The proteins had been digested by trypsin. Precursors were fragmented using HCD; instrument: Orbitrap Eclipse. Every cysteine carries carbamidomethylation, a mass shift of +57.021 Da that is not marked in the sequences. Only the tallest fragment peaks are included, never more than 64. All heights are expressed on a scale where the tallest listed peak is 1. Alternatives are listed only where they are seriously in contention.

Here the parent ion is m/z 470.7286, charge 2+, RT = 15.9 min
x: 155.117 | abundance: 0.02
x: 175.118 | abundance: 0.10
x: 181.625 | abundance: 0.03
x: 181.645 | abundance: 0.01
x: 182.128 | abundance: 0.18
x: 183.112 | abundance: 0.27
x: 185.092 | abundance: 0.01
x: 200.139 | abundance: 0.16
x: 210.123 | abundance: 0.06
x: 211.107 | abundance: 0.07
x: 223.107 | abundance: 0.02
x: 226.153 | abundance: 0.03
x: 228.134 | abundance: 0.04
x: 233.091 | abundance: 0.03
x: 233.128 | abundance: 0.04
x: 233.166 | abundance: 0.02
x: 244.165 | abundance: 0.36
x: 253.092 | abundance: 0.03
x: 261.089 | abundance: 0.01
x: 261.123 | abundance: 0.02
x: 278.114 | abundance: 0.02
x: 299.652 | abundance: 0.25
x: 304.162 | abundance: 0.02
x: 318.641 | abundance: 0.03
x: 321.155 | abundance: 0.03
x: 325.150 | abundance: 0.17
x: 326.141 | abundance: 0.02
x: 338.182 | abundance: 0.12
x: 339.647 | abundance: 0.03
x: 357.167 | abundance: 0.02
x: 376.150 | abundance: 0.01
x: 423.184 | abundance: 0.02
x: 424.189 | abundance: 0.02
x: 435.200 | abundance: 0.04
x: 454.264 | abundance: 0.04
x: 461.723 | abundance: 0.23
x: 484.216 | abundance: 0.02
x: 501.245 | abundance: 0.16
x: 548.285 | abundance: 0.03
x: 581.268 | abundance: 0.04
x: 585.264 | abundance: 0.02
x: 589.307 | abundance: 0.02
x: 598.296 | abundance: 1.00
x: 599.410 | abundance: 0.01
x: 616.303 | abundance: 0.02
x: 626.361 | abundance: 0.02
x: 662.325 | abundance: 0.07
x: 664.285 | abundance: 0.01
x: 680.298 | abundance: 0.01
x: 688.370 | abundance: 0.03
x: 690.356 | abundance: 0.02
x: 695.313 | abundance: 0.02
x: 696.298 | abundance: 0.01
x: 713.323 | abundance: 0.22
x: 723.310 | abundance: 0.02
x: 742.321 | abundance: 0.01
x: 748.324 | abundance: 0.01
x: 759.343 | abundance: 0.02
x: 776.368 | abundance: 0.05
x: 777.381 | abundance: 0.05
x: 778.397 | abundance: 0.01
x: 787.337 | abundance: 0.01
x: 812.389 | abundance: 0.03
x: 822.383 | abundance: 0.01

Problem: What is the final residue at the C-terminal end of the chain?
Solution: Arginine [R].

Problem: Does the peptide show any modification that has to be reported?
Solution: Nope.

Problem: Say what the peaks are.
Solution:
mz,ion
175.118,y1 +R
338.182,y2 +Y
501.245,y3 +Y
598.296,y4 +P
299.652,y4++
713.323,y5 +D
357.167,y5++
812.389,y6 +V
228.134,b2 +QV
321.155,y2-NH3
484.216,y3-NH3
581.268,y4-NH3
695.313,y5-H2O
696.298,y5-NH3
210.123,b2-H2O
211.107,b2-NH3
325.150,b3-H2O
423.184,b4-NH3
585.264,b5-H2O
748.324,b6-H2O
200.139,a2
461.723,p-H2O++
233.128,int. PY-CO
261.123,int. PY
376.150,int. DPY

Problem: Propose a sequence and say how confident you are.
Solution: {"QVDPYYR": 0.99}
Probably co-isolated: YNNLMER, charge 2, m/z 470.22; its peaks: b2 278.114, y2 304.162, y3 435.200, y4 548.285, y5 662.325, y6 776.368